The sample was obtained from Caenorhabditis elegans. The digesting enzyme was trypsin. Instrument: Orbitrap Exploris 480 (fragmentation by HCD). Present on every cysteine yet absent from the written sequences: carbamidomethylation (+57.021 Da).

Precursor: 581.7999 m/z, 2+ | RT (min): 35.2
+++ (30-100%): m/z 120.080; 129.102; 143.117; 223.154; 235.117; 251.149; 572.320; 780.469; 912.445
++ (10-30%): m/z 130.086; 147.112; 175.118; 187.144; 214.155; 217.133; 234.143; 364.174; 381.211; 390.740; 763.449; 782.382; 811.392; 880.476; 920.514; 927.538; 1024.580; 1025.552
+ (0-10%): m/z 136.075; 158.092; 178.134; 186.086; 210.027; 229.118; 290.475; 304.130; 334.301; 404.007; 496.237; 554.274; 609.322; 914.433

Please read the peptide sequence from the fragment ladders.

The precursor sits at m/z 581.7999 with charge 2+, so the neutral mass is 1161.585 Da.

We read the y series from the C-terminus, starting from water plus a proton (19.018):
y1 147.112: +128.094 = K
y2 234.143: +87.031 = S
y3 381.211: +147.068 = F
y4 496.237: +115.026 = D
y5 609.322: +113.085 = L/I
y7 811.392: +202.070 = a gap (could be A + M, or D + S, in either order)
y8 912.445: +101.053 = T
Intact peptide (MH+) less the final y ion: 250.15 = a gap (could be H + L/I, in either order)

b ladder as read from the N-terminus, with a proton (1.007) as the base:
b2 251.149: +250.142 = a gap (could be H + L/I, in either order)
b(n) 554.274: +303.125 = a gap (could be M(+15.99) + R, in either order)
b(n) 782.382: +228.108 = a gap (could be D + L/I, or E + V, or M + P, in either order)
From the final b ion to the full peptide (MH+, water subtracted): 362.20 = a stretch of undetermined residues

What the steps support is <gap 250.142>T<gap 202.070>LDFSK; they leave the rest open. L = Leu or Ile.

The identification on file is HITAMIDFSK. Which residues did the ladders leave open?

250.142 Da is HI, whose residues add up to 250.143.
202.070 Da is AM, whose residues add up to 202.078.
The peptide's calculated mass is 1161.585 Da.

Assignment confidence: 99%
Matched peaks: y(1) +K 147.112, y(2) +S 234.143, y(3) +F 381.211, y(4) +D 496.237, y(5) +I 609.322, y(7) +AM 811.392, y(8) +T 912.445, b(2) +HI 251.149, b(5) +TAM 554.274, b(7) +ID 782.382, y(1)-H2O 129.102, y(1)-NH3 130.086, a(2) 223.154, internal ID 229.118, internal TAM 304.130, immonium F 120.080